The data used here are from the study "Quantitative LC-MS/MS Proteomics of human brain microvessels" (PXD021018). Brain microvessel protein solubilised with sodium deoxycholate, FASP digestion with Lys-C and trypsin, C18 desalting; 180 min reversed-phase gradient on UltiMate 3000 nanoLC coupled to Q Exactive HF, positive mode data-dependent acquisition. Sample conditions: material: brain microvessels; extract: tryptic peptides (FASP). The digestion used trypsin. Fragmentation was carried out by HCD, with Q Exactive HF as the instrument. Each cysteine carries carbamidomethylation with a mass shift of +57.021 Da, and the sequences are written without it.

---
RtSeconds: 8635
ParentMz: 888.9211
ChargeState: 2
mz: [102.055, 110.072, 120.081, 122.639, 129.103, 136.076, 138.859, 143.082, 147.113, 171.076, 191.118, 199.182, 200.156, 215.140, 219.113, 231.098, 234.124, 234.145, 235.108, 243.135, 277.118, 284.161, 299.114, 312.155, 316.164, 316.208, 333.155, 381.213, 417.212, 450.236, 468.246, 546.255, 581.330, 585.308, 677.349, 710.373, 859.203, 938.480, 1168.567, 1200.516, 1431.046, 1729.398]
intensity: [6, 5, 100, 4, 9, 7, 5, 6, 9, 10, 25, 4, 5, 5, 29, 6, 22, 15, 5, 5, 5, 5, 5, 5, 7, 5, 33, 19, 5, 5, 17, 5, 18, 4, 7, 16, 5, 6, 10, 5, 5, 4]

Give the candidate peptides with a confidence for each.
1. FANFETEEVELSFSK (prob. 99%)

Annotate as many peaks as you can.
y(1)+ at 147.113; y(2)+ at 234.145; y(3)+ at 381.213; y(4)+ at 468.246; y(5)+ at 581.330; y(6)+ at 710.373; y(8)+ at 938.480; y(10)+ at 1168.567; b(2)+ at 219.113; b(3)+ at 333.155; y(1)-H2O+ at 129.103; y(4)-H2O+ at 450.236; a(2)+ at 191.118; internal-EL-CO at 215.140; internal-ET at 231.098; internal-SF at 235.108; internal-EL at 243.135; internal-FE at 277.118; imm. E at 102.055; imm. F at 120.081